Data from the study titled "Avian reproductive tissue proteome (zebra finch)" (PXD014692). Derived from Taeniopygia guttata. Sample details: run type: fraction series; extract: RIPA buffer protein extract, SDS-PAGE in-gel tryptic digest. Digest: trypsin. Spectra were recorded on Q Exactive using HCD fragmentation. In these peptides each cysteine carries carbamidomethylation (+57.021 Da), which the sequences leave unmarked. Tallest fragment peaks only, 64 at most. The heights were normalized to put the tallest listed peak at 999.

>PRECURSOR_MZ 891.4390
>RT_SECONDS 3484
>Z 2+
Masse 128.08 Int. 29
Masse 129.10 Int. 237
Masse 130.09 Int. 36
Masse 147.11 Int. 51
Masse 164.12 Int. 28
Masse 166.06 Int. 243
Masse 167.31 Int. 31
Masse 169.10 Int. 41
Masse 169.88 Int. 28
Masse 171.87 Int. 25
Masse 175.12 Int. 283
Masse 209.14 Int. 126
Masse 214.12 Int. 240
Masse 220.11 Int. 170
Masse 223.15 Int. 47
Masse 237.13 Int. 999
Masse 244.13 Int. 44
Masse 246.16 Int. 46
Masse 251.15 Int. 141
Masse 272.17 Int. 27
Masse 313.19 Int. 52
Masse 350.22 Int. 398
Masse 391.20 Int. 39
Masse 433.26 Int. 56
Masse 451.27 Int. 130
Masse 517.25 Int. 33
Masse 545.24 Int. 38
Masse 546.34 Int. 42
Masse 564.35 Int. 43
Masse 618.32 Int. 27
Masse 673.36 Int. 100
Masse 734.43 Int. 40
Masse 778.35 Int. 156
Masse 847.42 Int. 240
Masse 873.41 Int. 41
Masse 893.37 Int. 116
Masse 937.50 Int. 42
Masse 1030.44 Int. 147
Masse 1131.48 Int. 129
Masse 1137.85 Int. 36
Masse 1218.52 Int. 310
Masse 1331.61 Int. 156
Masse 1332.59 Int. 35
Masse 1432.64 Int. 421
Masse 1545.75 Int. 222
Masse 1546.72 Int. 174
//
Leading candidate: VHITLSTHDCGGLSER, 90%
Theoretical neutral mass: 1780.8526 Da; Intensity explained: 66%; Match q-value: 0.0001; From protein: Pterin-4-alpha-carbinolamine dehydratase (PCBD1, A0A674HNQ5); Organism: Taeniopygia guttata; Precursor neutral mass: 1780.863 Da; Residues the ladder does not order: V1-H2, G11-L13, S14-E15
Fragment matches: 175.12 y1; 391.20 y3; 618.32 y6; 778.35 y7; 893.37 y8; 1030.44 y9; 1131.48 y10; 1218.52 y11; 1331.61 y12; 1432.64 y13; 1545.75 y14; 237.13 b2; 350.22 b3; 451.27 b4; 564.35 b5; 433.26 b4-H2O; 546.34 b5-H2O; 734.43 b7-H2O; 209.14 a2; 223.15 int HI-CO; 251.15 int HI